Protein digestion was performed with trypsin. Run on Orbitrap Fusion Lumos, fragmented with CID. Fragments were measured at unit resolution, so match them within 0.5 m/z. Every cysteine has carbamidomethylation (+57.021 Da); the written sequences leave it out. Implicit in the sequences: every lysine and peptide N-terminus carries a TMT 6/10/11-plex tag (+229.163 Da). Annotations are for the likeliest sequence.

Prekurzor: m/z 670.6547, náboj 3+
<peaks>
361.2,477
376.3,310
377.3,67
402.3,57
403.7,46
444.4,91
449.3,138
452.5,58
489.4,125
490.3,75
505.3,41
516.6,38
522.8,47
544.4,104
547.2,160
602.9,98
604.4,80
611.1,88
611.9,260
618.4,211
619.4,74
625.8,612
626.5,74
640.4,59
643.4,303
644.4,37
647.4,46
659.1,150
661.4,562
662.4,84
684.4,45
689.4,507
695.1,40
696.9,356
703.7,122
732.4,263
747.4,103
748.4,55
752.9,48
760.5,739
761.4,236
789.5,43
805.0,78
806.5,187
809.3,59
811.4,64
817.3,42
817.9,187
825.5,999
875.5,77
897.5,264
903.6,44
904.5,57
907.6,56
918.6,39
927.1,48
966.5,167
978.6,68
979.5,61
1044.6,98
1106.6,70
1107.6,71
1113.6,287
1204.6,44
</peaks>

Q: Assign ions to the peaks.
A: 361.2 = y2, 547.2 = y4, 618.4 = y5, 689.4 = y6, 760.5 = y7, 897.5 = y8, 449.3 = y8^2+, 1044.6 = y9, 522.8 = y9^2+, 1204.6 = y10, 602.9 = y10^2+, 684.4 = y11^2+, 805.0 = y14^2+, 402.3 = b2, 544.4 = b4, 643.4 = b5, 806.5 = b6, 966.5 = b7, 1113.6 = b8, 625.8 = b9^2+, 661.4 = b10^2+, 696.9 = b11^2+, 732.4 = b12^2+, 825.5 = b14^2+, 918.6 = b15^2+, 619.4 = y5 isotope, 644.4 = b5 isotope, 761.4 = y7 isotope

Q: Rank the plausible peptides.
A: GDAAVYCFHAAAGEWR [99%]

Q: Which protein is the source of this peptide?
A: Kelch repeat and BTB domain-containing protein 11 (KBTBD11, O94819), residues 323 to 338.

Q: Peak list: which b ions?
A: b2, b4, b5, b6, b7, b8, b9, b10, b11, b12, b14 and b15.